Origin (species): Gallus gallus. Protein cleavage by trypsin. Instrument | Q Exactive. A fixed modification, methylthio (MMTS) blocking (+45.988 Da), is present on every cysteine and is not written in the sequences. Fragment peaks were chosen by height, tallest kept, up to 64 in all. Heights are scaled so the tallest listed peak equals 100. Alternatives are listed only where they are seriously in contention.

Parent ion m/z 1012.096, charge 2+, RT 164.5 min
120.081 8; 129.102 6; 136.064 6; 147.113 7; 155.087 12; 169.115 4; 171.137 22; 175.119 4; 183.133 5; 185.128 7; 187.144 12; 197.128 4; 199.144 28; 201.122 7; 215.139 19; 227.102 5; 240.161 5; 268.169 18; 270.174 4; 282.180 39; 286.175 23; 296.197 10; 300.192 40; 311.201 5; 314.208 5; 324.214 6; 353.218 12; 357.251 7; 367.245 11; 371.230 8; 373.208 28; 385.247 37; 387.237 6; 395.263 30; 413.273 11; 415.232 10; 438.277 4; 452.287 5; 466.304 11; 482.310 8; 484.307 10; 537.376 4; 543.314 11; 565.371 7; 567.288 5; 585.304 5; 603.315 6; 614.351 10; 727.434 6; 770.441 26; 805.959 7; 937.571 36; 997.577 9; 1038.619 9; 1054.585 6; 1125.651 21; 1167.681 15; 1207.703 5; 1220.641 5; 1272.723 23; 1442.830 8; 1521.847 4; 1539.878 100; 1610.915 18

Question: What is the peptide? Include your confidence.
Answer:
1) VVTIAPGLFSTPLLAGLPEK (prob. 99%)

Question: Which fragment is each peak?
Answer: [(120.081, "Imm-F"), (129.102, "y1-H2O"), (147.113, "y1"), (185.128, "IA internal"), (187.144, "TI-CO internal"), (197.128, "TI-H2O internal"), (199.144, "b2"), (201.122, "VT internal"), (215.139, "TI internal"), (227.102, "PE internal"), (282.180, "b3-H2O"), (286.175, "TIA internal"), (296.197, "VTI-H2O internal"), (300.192, "b3"), (314.208, "VTI internal"), (373.208, "y3"), (385.247, "VTIA internal"), (395.263, "b4-H2O"), (413.273, "b4"), (415.232, "PGLF internal"), (452.287, "PLLAG internal"), (466.304, "b5-H2O"), (543.314, "y5"), (565.371, "PLLAGL internal"), (603.315, "PGLFST internal"), (614.351, "y6"), (727.434, "y7"), (770.441, "y15 2+"), (805.959, "y16 2+"), (937.571, "y9"), (1038.619, "y10"), (1125.651, "y11"), (1272.723, "y12"), (1442.830, "y14"), (1539.878, "y15"), (1610.915, "y16")]

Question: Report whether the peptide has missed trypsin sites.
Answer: No site was missed.

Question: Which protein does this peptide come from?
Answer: 3-hydroxyacyl-CoA dehydrogenase type-2 (HSD17B10, A0A8V0X2T8), residues 353 to 372.

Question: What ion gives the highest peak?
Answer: You are looking at y15 at m/z 1539.878, which corresponds to the last 15 residues (PGLFSTPLLAGLPEK), charge 1+.

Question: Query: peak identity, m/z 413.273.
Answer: m/z 413.273 is due to b4, that is, the first 4 residues (VVTI), charge 1+.